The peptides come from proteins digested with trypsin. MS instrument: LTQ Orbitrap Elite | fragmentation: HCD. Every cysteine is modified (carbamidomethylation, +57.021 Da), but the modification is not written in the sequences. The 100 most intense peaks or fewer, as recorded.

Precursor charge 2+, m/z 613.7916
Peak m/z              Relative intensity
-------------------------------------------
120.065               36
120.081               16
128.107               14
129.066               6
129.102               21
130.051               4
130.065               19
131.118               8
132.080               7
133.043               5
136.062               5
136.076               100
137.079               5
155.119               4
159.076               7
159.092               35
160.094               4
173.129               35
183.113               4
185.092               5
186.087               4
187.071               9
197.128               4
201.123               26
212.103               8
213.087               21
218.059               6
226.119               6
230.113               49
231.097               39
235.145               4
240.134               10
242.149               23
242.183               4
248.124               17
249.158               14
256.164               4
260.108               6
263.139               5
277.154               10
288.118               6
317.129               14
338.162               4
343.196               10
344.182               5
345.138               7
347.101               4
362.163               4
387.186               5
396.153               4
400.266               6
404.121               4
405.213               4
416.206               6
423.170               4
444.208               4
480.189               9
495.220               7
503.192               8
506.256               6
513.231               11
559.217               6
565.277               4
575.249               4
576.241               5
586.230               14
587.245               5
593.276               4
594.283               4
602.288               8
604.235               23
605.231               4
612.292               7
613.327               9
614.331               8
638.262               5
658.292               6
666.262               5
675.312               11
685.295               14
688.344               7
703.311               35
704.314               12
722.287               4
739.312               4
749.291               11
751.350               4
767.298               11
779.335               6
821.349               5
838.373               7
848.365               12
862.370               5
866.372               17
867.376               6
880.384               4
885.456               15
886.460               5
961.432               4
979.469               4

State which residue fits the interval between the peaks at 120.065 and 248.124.
The separation is 128.059, consistent with glutamine (Q) at residue mass 128.059.

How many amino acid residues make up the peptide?
The peptide is 11 residues long.

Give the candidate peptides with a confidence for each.
1. VTGEGCVYLQT, probability 0.99

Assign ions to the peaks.
y1 at 120.065, C(cam) immonium at 133.043, Y immonium at 136.076, Y immonium iso1 at 137.079, int(TG) at 159.076, a2 at 173.129, b2-H2O at 183.113, int(GE) at 187.071, b2 at 201.123, int(GC) at 218.059, y2-H2O at 230.113, y2-NH3 at 231.097, int(VY-CO) at 235.145, b3-H2O at 240.134, int(LQ) at 242.149, y2 at 248.124, int(YL-CO) at 249.158, int(CV) at 260.108, int(VY) at 263.139, int(YL) at 277.154, int(TGE) at 288.118, int(GCV) at 317.129, y3-H2O at 343.196, y3-NH3 at 344.182, int(TGEG) at 345.138, int(EGC) at 347.101, b4 at 387.186, int(GEGC) at 404.121, int(YLQ) at 405.213, int(CVY) at 423.170, b5 at 444.208, int(GCVY) at 480.189, y4-H2O at 506.256, a6 at 576.241, b6-H2O at 586.230, b6 at 604.235, a7 at 675.312, b7-H2O at 685.295, b7 at 703.311, b7 iso1 at 704.314, a8 at 838.373, b8-H2O at 848.365, b8 at 866.372, b8 iso1 at 867.376

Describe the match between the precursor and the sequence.
Theoretical m/z 613.7897; mass error +3.1 ppm.

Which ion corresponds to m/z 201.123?
The ion b2 gives the peak at m/z 201.123; it corresponds to the first 2 residues (VT), charge 1+.

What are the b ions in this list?
b2, b4, b5, b6, b7 and b8.

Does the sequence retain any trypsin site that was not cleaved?
No missed cleavages.